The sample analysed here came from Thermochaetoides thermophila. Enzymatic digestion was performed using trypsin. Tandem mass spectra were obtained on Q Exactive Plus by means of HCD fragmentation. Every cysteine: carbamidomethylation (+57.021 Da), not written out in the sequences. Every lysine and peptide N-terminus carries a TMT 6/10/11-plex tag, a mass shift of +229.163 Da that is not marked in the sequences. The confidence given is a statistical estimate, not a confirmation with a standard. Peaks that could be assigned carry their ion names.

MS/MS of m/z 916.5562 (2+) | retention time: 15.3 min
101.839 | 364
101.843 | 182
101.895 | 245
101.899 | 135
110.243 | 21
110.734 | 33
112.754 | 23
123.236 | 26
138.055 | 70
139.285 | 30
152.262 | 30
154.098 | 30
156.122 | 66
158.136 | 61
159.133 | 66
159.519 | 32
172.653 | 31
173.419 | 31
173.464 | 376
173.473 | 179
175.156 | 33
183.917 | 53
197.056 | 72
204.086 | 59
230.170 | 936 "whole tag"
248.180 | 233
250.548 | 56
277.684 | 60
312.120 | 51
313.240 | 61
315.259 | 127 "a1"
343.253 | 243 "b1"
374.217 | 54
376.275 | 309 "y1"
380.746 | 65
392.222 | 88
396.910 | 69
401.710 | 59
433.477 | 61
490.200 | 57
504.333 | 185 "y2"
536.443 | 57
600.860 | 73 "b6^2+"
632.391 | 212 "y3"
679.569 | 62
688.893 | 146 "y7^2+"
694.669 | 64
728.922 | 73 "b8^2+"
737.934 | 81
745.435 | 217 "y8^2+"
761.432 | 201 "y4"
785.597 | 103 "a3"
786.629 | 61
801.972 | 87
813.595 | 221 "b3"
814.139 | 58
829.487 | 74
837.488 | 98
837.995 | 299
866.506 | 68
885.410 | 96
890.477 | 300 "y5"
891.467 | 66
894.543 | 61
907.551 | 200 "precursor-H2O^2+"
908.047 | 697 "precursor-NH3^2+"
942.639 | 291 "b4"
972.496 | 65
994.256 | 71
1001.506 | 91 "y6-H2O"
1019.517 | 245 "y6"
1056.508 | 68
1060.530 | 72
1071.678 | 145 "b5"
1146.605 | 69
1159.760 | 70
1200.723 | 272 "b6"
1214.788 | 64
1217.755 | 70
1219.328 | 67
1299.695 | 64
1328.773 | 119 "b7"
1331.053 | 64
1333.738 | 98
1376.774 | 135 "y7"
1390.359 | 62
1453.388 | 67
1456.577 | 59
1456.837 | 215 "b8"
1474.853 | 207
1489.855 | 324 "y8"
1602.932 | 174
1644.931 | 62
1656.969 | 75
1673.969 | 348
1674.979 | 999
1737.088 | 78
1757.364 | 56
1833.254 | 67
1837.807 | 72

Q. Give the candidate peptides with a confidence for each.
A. ILKEEEQQK
Certainty: high

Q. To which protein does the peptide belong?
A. Acylglycerone-phosphate reductase-like protein (CTHT_0037250, G0S7W7, Chaetomium thermophilum), residues 290 to 298.

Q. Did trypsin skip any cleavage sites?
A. Cleavage was missed after K3, for a total of 1.

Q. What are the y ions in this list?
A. y1, y2, y3, y4, y5, y6, y7 and y8.

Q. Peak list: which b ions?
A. b1, b3, b4, b5, b6, b7 and b8.